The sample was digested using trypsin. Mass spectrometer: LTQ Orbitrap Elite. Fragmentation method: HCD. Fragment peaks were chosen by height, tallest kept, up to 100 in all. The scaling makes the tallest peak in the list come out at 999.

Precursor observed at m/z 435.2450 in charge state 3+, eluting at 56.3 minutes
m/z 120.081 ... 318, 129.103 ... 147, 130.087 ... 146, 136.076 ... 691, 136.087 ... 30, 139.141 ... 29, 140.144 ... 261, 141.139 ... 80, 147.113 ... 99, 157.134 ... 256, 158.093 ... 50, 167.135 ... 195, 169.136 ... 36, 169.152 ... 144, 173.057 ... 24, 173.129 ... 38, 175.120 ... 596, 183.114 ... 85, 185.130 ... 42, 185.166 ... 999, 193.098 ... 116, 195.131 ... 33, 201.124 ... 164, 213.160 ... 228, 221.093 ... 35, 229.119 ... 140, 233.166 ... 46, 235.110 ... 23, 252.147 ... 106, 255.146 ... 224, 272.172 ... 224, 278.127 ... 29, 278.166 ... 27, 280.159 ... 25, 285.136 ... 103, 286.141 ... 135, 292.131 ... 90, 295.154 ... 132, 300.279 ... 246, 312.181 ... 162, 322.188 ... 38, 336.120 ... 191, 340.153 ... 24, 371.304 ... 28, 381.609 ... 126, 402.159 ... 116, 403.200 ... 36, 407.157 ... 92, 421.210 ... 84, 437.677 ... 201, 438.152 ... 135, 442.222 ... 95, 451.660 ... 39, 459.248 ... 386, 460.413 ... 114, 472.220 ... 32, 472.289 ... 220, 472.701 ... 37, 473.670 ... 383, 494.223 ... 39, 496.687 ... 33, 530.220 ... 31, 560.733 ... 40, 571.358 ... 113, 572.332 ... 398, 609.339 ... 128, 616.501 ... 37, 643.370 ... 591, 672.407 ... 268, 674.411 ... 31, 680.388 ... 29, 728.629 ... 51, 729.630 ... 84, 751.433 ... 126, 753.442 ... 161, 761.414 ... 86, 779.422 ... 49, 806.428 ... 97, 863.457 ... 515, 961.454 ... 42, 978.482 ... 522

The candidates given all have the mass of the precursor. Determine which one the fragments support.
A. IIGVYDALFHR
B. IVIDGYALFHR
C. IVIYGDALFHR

Result: B, IVIDGYALFHR.

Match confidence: confident
Ion assignments:
mz,ion
185.166,a2
136.076,immonium Y
175.120,y1
643.370,y5
978.482,y8
863.457,y7
572.332,y4
459.248,y3
120.081,immonium F
157.134,int(AL-CO)
213.160,b2
336.120,int(DGY)
201.124,int(ID-CO)
312.181,y2
229.119,int(ID)
286.141,int(IDG)
295.154,y2-NH3
193.098,int(GY-CO)
285.136,int(FH)
806.428,y6
442.222,y3-NH3
407.157,int(DGYA)
292.131,int(GYA)
158.093,y1-NH3
961.454,y8-NH3
185.130,int(AL)
322.188,y5++
221.093,int(GY)
173.057,int(DG)
235.110,int(YA)